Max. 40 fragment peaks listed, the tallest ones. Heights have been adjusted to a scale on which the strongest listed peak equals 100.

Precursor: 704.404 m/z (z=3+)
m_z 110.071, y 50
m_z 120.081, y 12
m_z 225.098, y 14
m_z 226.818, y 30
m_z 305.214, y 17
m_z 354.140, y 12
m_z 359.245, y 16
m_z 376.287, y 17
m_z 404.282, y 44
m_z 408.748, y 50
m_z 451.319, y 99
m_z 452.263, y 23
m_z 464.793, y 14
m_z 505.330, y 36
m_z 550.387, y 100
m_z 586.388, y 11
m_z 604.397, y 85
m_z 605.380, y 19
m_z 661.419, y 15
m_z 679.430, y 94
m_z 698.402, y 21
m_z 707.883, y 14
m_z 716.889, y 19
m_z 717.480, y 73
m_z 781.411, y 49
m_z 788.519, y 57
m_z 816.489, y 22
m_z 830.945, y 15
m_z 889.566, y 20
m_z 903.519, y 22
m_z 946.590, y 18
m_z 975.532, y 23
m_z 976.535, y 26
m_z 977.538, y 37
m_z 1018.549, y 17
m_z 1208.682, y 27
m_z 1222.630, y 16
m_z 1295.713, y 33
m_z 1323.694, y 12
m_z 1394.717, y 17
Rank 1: [+304.2071]-VTVIATGFDSHEVK[+304.2071]
P(correct): 99%
Formula: C83[13C]14H157N19[15N]4O28
Calculated monoisotopic mass: 2110.1920 Da
Matched intensity: 87%
Cleavages seen: 13 of 13
Source protein: Cell division protein FtsZ (ftsZ, Q6MIG9)
Residues: 309-322
Organism: Bdellovibrio bacteriovorus
Precursor neutral mass: 2110.190 Da
Order not shown by the fragments: none
Fragment annotation: 451.319 is y1 | 550.387 is y2 | 679.430 is y3 | 816.489 is y4 | 408.748 is y4^2 | 903.519 is y5 | 452.263 is y5^2 | 1018.549 is y6 | 1222.630 is y8 | 1323.694 is y9 | 1394.717 is y10 | 404.282 is b1 | 505.330 is b2 | 604.397 is b3 | 717.480 is b4 | 788.519 is b5 | 889.566 is b6 | 946.590 is b7 | 1208.682 is b9 | 1295.713 is b10 | 716.889 is b11^2 | 781.411 is b12^2 | 830.945 is b13^2 | 661.419 is y3-H2O | 586.388 is b3-H2O | 707.883 is b11-H2O^2 | 376.287 is a1 | 698.402 is precursor-H2O^3 | 225.098 is internal-SH | 354.140 is internal-SHE | 110.071 is imm H | 120.081 is imm F | 305.214 is tag ion

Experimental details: Source organism: Bdellovibrio bacteriovorus HD100. Sample details: strain: HD100 and K-12 MG1655; material: cell pellet; genotype: wild type; medium: Ca/HEPES buffer. The sample was digested using trypsin. Mass spectrometer used: Orbitrap Fusion Lumos.